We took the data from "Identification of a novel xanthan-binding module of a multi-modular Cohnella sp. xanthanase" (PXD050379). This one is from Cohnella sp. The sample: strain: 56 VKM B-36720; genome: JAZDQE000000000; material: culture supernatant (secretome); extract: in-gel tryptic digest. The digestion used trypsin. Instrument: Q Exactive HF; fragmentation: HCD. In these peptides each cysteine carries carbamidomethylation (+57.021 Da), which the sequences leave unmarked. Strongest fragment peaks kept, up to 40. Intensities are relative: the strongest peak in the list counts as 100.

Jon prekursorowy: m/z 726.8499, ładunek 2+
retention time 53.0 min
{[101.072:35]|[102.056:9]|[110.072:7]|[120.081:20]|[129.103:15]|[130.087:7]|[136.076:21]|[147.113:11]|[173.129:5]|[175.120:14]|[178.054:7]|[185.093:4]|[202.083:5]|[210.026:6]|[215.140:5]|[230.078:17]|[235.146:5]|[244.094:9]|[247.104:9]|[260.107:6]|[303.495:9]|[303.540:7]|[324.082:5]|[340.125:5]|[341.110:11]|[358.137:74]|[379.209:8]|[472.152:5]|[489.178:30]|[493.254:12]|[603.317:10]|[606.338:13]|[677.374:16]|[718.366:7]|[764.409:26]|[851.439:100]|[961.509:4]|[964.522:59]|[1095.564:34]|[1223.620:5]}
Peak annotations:
175.120 y1
379.209 y3
493.254 y4
606.338 y5
677.374 y6
764.409 y7
851.439 y8
964.522 y9
1095.564 y10
1223.620 y11
230.078 b2
358.137 b3
489.178 b4
340.125 b3-H2O
341.110 b3-NH3
472.152 b4-NH3
202.083 a2
244.094 int DQ
260.107 int QM
101.072 imm Q
120.081 imm F
Interpretation: NDQMISSALNGFR 99%
PTMs: none
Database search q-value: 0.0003
From protein: Flagellar hook-associated protein 2 (fliD, A0ABT6TU16)
Precursor neutral mass: 1451.685 Da